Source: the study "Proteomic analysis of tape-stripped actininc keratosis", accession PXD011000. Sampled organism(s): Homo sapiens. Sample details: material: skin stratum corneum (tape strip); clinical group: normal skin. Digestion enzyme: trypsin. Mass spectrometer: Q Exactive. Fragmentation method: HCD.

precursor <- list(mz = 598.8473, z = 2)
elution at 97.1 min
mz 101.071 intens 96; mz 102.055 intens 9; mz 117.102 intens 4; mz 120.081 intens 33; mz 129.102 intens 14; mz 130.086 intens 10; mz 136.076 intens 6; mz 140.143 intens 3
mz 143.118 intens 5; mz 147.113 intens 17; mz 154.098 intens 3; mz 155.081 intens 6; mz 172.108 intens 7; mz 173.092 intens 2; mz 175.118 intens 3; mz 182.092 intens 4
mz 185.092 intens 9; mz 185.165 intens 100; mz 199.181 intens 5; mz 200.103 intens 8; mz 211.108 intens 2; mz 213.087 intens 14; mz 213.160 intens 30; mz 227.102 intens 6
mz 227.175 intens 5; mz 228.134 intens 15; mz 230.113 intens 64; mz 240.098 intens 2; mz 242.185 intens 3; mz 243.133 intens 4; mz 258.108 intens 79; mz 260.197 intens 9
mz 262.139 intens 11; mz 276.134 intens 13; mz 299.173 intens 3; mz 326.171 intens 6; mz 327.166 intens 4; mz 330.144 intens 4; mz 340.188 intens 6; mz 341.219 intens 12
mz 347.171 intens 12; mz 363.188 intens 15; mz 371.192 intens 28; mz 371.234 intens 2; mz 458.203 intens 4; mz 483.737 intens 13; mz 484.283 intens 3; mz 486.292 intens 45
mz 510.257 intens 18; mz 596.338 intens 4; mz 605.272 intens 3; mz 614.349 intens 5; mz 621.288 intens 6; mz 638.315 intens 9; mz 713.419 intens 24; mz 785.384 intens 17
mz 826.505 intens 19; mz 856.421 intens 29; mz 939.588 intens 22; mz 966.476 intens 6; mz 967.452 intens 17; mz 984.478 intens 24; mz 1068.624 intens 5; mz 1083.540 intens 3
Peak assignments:
  147.113 y(1)
  260.197 y(2)
  486.292 y(4)
  614.349 y(5)
  713.419 y(6)
  826.505 y(7)
  939.588 y(8)
  1068.624 y(9)
  258.108 b(2)
  371.192 b(3)
  129.102 y(1)-H2O
  130.086 y(1)-NH3
  242.185 y(2)-H2O
  596.338 y(5)-H2O
  240.098 b(2)-H2O
  101.071 a(1)
  230.113 a(2)
  185.165 internal IV-CO
  199.181 internal LI-CO
  213.160 internal IV
  227.102 internal PE
  227.175 internal LI
  228.134 internal VQ
  243.133 internal EL
  340.188 internal PEL
  341.219 internal IVQ
  102.055 Imm-E
Plausible peptides:
1. (cam)-AELIVQPELK: 0.80